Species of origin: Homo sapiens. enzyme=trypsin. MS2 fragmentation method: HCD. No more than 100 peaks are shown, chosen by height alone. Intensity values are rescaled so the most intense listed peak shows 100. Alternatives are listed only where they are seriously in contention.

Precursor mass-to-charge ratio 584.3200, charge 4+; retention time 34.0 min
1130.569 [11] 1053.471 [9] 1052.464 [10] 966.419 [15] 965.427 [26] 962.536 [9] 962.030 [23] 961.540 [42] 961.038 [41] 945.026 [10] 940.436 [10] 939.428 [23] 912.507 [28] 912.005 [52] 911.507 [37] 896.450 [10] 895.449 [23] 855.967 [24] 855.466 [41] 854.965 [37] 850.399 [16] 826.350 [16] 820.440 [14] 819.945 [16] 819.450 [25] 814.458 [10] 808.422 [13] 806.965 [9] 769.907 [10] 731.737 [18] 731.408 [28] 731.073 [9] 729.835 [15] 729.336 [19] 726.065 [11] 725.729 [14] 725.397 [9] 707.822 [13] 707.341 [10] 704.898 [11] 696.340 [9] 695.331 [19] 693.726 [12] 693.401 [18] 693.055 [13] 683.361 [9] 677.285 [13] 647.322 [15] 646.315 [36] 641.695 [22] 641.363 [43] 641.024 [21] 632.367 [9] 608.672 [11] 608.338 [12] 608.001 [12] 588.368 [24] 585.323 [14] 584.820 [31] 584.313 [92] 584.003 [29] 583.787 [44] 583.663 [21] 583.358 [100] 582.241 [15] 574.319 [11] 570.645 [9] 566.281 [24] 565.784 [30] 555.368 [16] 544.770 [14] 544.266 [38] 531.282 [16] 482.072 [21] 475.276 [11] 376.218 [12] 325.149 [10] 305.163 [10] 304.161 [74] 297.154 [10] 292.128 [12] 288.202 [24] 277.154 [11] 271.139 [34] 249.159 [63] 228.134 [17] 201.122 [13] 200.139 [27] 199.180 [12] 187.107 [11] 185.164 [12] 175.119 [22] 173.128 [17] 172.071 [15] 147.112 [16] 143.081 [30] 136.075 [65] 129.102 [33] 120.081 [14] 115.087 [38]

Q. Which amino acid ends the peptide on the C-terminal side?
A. Residue: arginine (R).

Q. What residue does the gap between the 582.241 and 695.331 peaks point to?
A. Gap of 113.090 observed, consistent with residue mass 113.084 for leucine or isoleucine (L/I).

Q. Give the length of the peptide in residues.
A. The peptide is 21 residues long.

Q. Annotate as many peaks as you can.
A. y(1) +R = 175.119, y(2) +E = 304.161, y(4) +YD = 582.241, y(5) +L = 695.331, y(6) +I = 808.422, y(7) +S = 895.449, y(13)²⁺ = 819.450, y(14)²⁺ +A = 854.965, y(15)²⁺ +L = 911.507, y(15)³⁺ = 608.001, y(16)²⁺ +V = 961.038, y(16)³⁺ = 641.024, y(18)³⁺ +GV = 693.055, y(19)³⁺ +N[+0.9840] = 731.408, b(2) +AA = 143.081, a(2) = 115.087, immonium Y = 136.075, y(2) iso1 = 305.163, y(15)³⁺ iso1 = 608.338, y(15)³⁺ iso2 = 608.672, y(16)³⁺ iso1 = 641.363, y(16)³⁺ iso2 = 641.695, y(5) iso1 = 696.340, y(19)³⁺ iso1 = 731.737, y(13)²⁺ iso1 = 819.945, y(13)²⁺ iso2 = 820.440, y(14)²⁺ iso1 = 855.466, y(14)²⁺ iso2 = 855.967, y(7) iso1 = 896.450, y(15)²⁺ iso1 = 912.005, y(15)²⁺ iso2 = 912.507, y(16)²⁺ iso1 = 961.540

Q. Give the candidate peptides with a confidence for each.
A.
1. AAN[+0.9840]GVVLATEKKQKSILYDER	0.99

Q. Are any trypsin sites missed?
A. Yes, 3; the enzyme did not cut after K11, K12 and K14.

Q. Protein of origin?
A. Proteasome subunit alpha type-2 (PSMA2, P25787), residues 40 to 60.